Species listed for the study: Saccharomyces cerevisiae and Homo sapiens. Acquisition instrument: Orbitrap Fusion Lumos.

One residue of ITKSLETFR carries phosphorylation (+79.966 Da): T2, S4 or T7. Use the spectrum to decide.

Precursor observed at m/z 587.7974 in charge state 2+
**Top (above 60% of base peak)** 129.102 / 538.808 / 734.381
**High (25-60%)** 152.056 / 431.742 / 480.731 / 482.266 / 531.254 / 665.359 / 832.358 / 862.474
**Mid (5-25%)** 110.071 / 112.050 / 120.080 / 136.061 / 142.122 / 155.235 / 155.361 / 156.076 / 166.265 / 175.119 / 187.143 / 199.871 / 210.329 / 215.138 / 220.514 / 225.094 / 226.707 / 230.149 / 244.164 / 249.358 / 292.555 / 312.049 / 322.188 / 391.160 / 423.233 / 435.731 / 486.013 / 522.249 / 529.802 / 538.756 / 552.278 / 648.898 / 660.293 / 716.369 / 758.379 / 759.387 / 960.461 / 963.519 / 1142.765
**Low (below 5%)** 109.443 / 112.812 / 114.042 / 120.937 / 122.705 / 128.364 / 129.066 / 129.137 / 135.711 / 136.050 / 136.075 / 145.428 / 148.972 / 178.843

It sits on S4: ITKS(+79.97)LETFR. Evidence: b2 at 215.138, y7^2 at 480.731 and y6 at 832.358. Fits S4. Does not fit T2. There is a fit between y3 at 423.233, y4 at 552.278 and y5 at 665.359 and S4, and none between y3 at 423.233, y4 at 552.278 and y5 at 665.359 and T7.

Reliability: 0.99
Peak labels:
* 734.381 = y6-H3PO4
* 538.808 = parent-H3PO4^2
* 431.742 = y7-H3PO4^2
* 531.254 = y8^2
* 862.474 = y7-H3PO4
* 480.731 = y7^2
* 482.266 = y8-H3PO4^2
* 832.358 = y6
* 665.359 = y5
* 552.278 = y4
* 230.149 = internal TK
* 963.519 = y8-H3PO4
* 423.233 = y3
* 215.138 = b2
* 187.143 = a2
* 175.119 = y1
* 960.461 = y7
* 522.249 = y8-H2O^2
* 322.188 = y2
* 120.080 = F immonium